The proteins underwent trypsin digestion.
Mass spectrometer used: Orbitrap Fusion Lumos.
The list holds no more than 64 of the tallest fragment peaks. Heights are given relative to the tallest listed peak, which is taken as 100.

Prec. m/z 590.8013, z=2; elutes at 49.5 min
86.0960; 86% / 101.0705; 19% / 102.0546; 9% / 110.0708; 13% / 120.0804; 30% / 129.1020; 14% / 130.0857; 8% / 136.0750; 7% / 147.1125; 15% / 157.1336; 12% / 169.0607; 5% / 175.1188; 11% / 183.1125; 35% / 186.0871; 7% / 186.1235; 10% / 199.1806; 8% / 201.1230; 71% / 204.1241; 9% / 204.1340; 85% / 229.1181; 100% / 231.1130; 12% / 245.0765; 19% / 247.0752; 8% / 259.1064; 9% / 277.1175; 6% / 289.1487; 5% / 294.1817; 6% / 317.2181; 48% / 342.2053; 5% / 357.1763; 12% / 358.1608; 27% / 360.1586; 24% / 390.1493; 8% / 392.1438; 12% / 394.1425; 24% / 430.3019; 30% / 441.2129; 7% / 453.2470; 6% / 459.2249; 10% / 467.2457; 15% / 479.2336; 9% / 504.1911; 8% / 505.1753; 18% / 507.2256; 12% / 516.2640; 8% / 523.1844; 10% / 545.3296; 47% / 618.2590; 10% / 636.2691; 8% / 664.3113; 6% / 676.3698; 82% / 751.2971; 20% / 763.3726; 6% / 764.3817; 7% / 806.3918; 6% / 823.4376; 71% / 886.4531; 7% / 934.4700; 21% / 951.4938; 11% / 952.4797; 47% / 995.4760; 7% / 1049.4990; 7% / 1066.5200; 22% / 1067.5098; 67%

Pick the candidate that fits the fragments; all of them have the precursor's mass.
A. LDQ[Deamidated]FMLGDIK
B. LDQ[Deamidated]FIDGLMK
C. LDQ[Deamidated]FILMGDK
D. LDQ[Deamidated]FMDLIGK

D - LDQ[Deamidated]FMDLIGK. In terms of matched b and y ions, the counts are 9 for A, 7 for B, 7 for C and 13 for D.

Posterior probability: 0.99
Peak labels: y1 147.11 | y2 204.13 | y3 317.22 | y4 430.30 | y5 545.33 | y6 676.37 | y7 823.44 | y8 952.48 | y9 1067.51 | b2 229.12 | b3 358.16 | b5 636.27 | b6 751.30 | y1-H2O 129.10 | y1-NH3 130.09 | y2-H2O 186.12 | y8-H2O 934.47 | y9-H2O 1049.50 | b5-H2O 618.26 | a2 201.12 | int(DQ[Deamidated]) 245.08 | int(MD) 247.08 | int(Q[Deamidated]F) 277.12 | int(MDL) 360.16 | int(DQ[Deamidated]F) 392.14 | int(FMD) 394.14 | int(FMDL) 507.23 | int(DQ[Deamidated]FM) 523.18 | imm L/I 86.10 | imm F 120.08